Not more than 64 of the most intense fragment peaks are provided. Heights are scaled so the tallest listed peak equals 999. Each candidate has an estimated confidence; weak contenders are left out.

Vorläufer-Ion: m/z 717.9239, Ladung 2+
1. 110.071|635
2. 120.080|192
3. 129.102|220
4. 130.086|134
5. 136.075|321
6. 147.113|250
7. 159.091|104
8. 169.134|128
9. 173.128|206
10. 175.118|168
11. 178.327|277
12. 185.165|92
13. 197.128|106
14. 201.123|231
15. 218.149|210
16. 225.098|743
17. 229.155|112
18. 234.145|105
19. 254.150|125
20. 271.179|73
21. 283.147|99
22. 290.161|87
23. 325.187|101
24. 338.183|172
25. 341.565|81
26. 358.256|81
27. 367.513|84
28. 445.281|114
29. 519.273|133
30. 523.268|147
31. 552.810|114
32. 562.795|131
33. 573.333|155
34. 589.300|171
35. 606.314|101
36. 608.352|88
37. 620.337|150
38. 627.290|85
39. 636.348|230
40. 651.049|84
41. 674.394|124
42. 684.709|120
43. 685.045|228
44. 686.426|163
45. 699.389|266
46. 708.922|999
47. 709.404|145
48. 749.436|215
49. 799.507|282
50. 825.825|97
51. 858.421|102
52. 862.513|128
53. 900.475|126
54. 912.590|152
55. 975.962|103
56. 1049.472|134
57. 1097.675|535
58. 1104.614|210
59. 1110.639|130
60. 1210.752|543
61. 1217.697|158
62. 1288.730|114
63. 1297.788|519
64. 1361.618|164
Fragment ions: 147.113 = y1 +K; 218.149 = y2 +A; 445.281 = y4 +NL; 573.333 = y5 +Q; 686.426 = y6 +L; 799.507 = y7 +L; 912.590 = y8 +I; 1097.675 = y10 +GQ; 1210.752 = y11 +I; 1297.788 = y12 +S; 225.098 = b2 +HS; 338.183 = b3 +I; 523.268 = b5 +GQ; 636.348 = b6 +I; 749.436 = b7 +L; 862.513 = b8 +L; 1104.614 = b10 +QN; 552.810 = b10²⁺; 1217.697 = b11 +L; 1288.730 = b12 +A; 129.102 = y1-H2O; 130.086 = y1-NH3; 201.123 = y2-NH3; 608.352 = a6; 708.922 = parent-H2O²⁺; 709.404 = parent-NH3²⁺; 110.071 = imm H
Top candidate: HSIGQILLQNLAK (99%)
Calculated mass: 1433.8354 Da
Mass error: -1.5 ppm
Stretches of unproven order: G4-Q5

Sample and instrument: Species listed for the study: Yarrowia lipolytica and Rhodotorula toruloides. For digestion, trypsin was used. These are HCD spectra.